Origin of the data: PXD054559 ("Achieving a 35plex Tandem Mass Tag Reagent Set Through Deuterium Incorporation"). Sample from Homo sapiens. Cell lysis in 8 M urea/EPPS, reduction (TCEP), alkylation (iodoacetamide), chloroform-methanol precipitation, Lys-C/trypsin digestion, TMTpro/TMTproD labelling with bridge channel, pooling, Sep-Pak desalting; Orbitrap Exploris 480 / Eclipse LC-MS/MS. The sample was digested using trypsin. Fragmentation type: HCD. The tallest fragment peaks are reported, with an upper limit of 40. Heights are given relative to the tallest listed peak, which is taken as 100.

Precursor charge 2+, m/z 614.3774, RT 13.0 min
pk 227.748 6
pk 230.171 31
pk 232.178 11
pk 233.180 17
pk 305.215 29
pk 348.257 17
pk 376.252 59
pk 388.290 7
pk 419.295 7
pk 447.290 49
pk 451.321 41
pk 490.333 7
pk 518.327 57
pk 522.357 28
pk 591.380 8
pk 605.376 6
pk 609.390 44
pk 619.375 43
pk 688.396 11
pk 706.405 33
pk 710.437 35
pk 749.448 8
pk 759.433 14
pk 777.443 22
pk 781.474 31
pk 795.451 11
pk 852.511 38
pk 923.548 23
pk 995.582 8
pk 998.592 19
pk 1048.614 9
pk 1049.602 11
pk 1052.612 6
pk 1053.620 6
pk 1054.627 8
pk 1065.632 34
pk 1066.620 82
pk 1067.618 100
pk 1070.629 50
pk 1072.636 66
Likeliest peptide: [TMTpro]-AAATSAK[TMTpro] 90%
PTMs: a TMTpro tag on the N-terminus and a TMTpro tag on K7 | Intensity explained: 54% | Cleavages seen: 6 of 6 | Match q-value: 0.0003 | Protein match: Nucleolin (NCL, P19338) | Order not fixed by the main ion series: none
Fragment ions:
pk 227.748 6 "?"
pk 230.171 31 "?"
pk 232.178 11 "?"
pk 233.180 17 "?"
pk 305.215 29 "tag ion"
pk 348.257 17 "a1+"
pk 376.252 59 "b1+"
pk 388.290 7 "?"
pk 419.295 7 "a2+"
pk 447.290 49 "b2+"
pk 451.321 41 "y1+"
pk 490.333 7 "a3+"
pk 518.327 57 "b3+"
pk 522.357 28 "y2+"
pk 591.380 8 "y3-H2O+"
pk 605.376 6 "p-H2O++"
pk 609.390 44 "y3+"
pk 619.375 43 "b4+"
pk 688.396 11 "b5-H2O+"
pk 706.405 33 "b5+"
pk 710.437 35 "y4+"
pk 749.448 8 "a6+"
pk 759.433 14 "b6-H2O+"
pk 777.443 22 "b6+"
pk 781.474 31 "y5+"
pk 795.451 11 "?"
pk 852.511 38 "y6+"
pk 923.548 23 "?"
pk 995.582 8 "?"
pk 998.592 19 "?"
pk 1048.614 9 "?"
pk 1049.602 11 "?"
pk 1052.612 6 "?"
pk 1053.620 6 "?"
pk 1054.627 8 "?"
pk 1065.632 34 "?"
pk 1066.620 82 "?"
pk 1067.618 100 "?"
pk 1070.629 50 "?"
pk 1072.636 66 "?"